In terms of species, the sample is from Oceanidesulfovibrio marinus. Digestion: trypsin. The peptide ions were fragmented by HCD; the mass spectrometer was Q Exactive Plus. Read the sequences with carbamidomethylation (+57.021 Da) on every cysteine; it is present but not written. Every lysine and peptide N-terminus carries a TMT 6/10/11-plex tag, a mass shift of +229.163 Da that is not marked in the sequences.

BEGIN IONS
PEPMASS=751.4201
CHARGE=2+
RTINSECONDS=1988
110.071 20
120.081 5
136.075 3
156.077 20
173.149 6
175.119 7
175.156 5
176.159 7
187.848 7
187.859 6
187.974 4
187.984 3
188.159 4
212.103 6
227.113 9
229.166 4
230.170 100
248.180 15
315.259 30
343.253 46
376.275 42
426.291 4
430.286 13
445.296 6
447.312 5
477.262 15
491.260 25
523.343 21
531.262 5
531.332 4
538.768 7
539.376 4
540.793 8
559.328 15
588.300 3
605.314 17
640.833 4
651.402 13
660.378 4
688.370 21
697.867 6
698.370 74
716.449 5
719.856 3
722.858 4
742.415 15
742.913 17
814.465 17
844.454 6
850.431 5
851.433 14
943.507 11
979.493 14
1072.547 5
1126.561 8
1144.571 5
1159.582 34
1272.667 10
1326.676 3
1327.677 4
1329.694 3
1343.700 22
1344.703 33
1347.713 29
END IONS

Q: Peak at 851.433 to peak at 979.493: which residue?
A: Gap: 128.060 | Match: glutamine (Q) | Residue mass: 128.059

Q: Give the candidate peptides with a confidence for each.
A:
1. ISEEYQFK 0.99

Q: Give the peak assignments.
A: 376.28 -> y1; 523.34 -> y2; 651.40 -> y3; 814.47 -> y4; 943.51 -> y5; 1072.55 -> y6; 1159.58 -> y7; 343.25 -> b1; 430.29 -> b2; 559.33 -> b3; 688.37 -> b4; 851.43 -> b5; 979.49 -> b6; 1126.56 -> b7; 315.26 -> a1; 531.33 -> a3; 660.38 -> a4; 742.42 -> p-H2O++; 120.08 -> imm F; 136.08 -> imm Y; 230.17 -> whole tag; 742.91 -> p-H2O++ iso1

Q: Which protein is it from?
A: Chromosome partitioning protein ParB (DQK91_04125, A0A6P1ZJU7), residues 264 to 271.